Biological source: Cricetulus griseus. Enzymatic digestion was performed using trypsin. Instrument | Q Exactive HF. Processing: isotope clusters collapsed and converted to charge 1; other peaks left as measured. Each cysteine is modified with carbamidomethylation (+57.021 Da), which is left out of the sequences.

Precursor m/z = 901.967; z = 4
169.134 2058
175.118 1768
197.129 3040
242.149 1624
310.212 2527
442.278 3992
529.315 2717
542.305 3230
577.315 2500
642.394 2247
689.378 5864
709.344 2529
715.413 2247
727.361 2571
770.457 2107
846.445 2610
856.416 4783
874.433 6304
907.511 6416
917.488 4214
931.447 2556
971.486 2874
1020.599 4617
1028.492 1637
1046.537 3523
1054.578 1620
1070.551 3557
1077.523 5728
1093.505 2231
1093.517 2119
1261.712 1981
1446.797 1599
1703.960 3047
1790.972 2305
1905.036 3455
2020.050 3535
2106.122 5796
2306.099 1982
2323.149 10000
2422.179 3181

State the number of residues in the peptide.
The peptide is 34 residues long.

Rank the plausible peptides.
{"QLSPTEAFPVLVGDMDNSGSLNAQIIHQLSPGLR": "99%"}

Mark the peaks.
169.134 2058 internal PV-CO
175.118 1768 y1
197.129 3040 internal PV
242.149 1624 b2
310.212 2527 internal PVL
442.278 3992 y4
529.315 2717 y5
542.305 3230 ?
577.315 2500 ?
642.394 2247 y6
689.378 5864 ?
709.344 2529 b7-H2O
715.413 2247 ?
727.361 2571 b7
770.457 2107 y7
846.445 2610 ?
856.416 4783 b8-H2O
874.433 6304 b8
907.511 6416 y8
917.488 4214 ?
931.447 2556 ?
971.486 2874 b9
1020.599 4617 y9
1028.492 1637 ?
1046.537 3523 ?
1054.578 1620 ?
1070.551 3557 b10
1077.523 5728 ?
1093.505 2231 ?
1093.517 2119 ?
1261.712 1981 ?
1446.797 1599 y13
1703.960 3047 y16
1790.972 2305 y17
1905.036 3455 y18
2020.050 3535 y19
2106.122 5796 ?
2306.099 1982 y22-NH3
2323.149 10000 y22
2422.179 3181 y23

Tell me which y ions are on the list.
y1, y4, y5, y6, y7, y8, y9, y13, y16, y17, y18, y19, y22 and y23.